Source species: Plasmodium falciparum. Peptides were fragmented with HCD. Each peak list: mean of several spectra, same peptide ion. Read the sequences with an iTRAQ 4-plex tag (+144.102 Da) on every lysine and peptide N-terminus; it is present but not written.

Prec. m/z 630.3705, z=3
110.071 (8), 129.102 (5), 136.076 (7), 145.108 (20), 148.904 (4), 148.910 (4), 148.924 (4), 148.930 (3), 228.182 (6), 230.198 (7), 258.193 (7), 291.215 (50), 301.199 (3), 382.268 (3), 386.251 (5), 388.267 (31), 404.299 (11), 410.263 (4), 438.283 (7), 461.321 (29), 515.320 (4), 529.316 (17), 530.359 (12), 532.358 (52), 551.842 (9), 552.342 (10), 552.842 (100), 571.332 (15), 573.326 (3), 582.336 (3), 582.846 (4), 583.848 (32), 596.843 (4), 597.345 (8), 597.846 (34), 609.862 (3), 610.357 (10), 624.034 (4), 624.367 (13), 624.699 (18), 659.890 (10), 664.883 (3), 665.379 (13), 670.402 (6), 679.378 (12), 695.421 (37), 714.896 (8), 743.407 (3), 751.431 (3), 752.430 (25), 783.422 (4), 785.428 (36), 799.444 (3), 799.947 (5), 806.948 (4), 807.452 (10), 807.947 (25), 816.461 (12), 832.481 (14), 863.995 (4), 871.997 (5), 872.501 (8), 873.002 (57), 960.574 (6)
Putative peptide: LQGQVDKHYAGLK [99%]
Chemical formula: C77[13C]9H141N22[15N]3O22
Order not fixed by the main ion series: G3-Q4
Annotated peaks: y1 at 291.22 | y2 at 404.30 | y3 at 461.32 | y4 at 532.36 | y5 at 695.42 | y6 at 832.48 | y7^2+ at 552.84 | y8^2+ at 610.36 | y9^2+ at 659.89 | y11^2+ at 752.43 | y12^2+ at 816.46 | b1 at 258.19 | b2 at 386.25 | b4 at 571.33 | b5 at 670.40 | b6 at 785.43 | b7^2+ at 529.32 | b8^2+ at 597.85 | b9^2+ at 679.38 | b10^2+ at 714.90 | b11^2+ at 743.41 | b12^2+ at 799.95 | y12-H2O^2+ at 807.45 | y12-NH3^2+ at 807.95 | a1 at 230.20 | parent-H2O^3+ at 624.37 | parent-NH3^3+ at 624.70 | int KH-CO at 382.27 | int KH at 410.26 | int KHY at 573.33 | imm. H at 110.07 | imm. Y at 136.08 | cleaved tag at 145.11